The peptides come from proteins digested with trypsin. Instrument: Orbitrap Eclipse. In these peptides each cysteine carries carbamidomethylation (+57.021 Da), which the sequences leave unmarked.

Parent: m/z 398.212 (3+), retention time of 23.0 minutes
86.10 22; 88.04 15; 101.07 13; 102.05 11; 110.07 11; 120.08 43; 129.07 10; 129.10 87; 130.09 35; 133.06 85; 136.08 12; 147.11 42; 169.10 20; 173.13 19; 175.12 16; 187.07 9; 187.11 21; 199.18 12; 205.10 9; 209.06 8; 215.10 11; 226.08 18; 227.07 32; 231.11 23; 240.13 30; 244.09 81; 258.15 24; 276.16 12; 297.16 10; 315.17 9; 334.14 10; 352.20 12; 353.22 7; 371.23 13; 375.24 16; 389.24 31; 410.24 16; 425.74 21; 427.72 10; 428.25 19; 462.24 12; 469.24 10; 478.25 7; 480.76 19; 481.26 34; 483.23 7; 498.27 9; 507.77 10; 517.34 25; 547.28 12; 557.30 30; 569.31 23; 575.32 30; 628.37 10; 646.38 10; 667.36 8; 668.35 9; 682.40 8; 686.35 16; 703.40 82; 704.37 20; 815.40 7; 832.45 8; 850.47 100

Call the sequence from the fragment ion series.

Converting the precursor at m/z 398.212 (3+) to neutral mass gives 1191.614 Da.

y ions read from the C-terminal end; the starting point is water plus a proton (19.018):
y1 147.11: +128.09 = K
y2 276.16: +129.05 = E
y3 389.24: +113.08 = L/I
y4 517.34: +128.10 = K
y5 646.38: +129.04 = E
y6 703.40: +57.02 = G
y7 850.47: +147.07 = F
Interval from the last y ion to the full peptide (MH+): 342.15 = residues left unassigned

Sequence with mass gaps: [gap 342.15]FGEKLEK. Leu and Ile weigh the same, so both are written L.

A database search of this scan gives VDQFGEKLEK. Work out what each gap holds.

The gap of 342.15 is VDQ, calculated 342.154.
The peptide's calculated mass is 1191.614 Da.

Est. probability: 99%
Peak labels: 86.10 = immonium L/I; 88.04 = immonium D; 101.07 = immonium Q; 102.05 = immonium E; 120.08 = immonium F; 129.10 = y1-H2O; 130.09 = y1-NH3; 147.11 = y1; 187.07 = GE internal; 187.11 = a2; 205.10 = FG internal; 215.10 = b2; 244.09 = DQ internal; 258.15 = y2-H2O; 276.16 = y2; 315.17 = a3; 334.14 = FGE internal; 352.20 = y6 2+; 371.23 = y3-H2O; 389.24 = y3; 425.74 = y7 2+; 428.25 = GEKL internal; 462.24 = FGEK internal; 480.76 = y8-H2O 2+; 481.26 = y8-NH3 2+; 517.34 = y4; 547.28 = y9 2+; 628.37 = y5-H2O; 646.38 = y5; 703.40 = y6; 832.45 = y7-H2O; 850.47 = y7